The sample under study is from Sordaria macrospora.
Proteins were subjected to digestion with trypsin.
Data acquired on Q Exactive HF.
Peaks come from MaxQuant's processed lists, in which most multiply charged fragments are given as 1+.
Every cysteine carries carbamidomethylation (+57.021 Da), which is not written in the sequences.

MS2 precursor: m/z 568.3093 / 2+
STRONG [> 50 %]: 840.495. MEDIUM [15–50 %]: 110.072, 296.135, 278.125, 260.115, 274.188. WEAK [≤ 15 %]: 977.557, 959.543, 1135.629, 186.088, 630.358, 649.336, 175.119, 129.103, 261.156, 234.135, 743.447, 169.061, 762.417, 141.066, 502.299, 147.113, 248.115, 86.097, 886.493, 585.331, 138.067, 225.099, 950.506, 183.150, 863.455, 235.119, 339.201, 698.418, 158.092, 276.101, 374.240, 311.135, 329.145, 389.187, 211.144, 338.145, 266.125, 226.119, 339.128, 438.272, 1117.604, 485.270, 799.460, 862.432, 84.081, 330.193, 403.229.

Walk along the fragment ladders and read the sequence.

A precursor at m/z 568.3093 with charge 2+ means a neutral mass of 1134.604 Da.

y series read C-terminus first; origin at water plus a proton (19.018):
y1 175.119: +156.101 = R
y2 274.188: +99.069 = V
y3 403.229: +129.041 = E
y4 502.299: +99.070 = V
y5 630.358: +128.059 = Q
y6 743.447: +113.089 = L/I
y7 840.495: +97.048 = P
y8 977.557: +137.062 = H
Remainder from the last y ion to MH+: 158.05 = a mass that would fit A + S, or G + T

From these steps alone: [gap 158.05]HPLQVEVR. Leu and Ile weigh the same, so both are written L.

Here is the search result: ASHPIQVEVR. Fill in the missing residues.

158.05: AS, 158.069 by calculation
Its calculated mass is 1134.615 Da, and the precursor gives 1134.604.

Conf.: 90%
Peak assignments:
| m/z | ion |
|---|---|
| 840.495 | y7 |
| 110.072 | Imm-H |
| 296.135 | b3 |
| 278.125 | b3-H2O |
| 274.188 | y2 |
| 977.557 | y8 |
| 959.543 | y8-H2O |
| 1135.629 | precursor |
| 630.358 | y5 |
| 175.119 | y1 |
| 743.447 | y6 |
| 141.066 | b2-H2O |
| 502.299 | y4 |
| 86.097 | Imm-L/I |
| 225.099 | int. SH |
| 183.150 | int. PI-CO |
| 235.119 | int. HP |
| 339.201 | int. PIQ |
| 158.092 | y1-NH3 |
| 211.144 | int. PI |
| 438.272 | int. PIQV |
| 485.270 | y4-NH3 |
| 403.229 | y3 |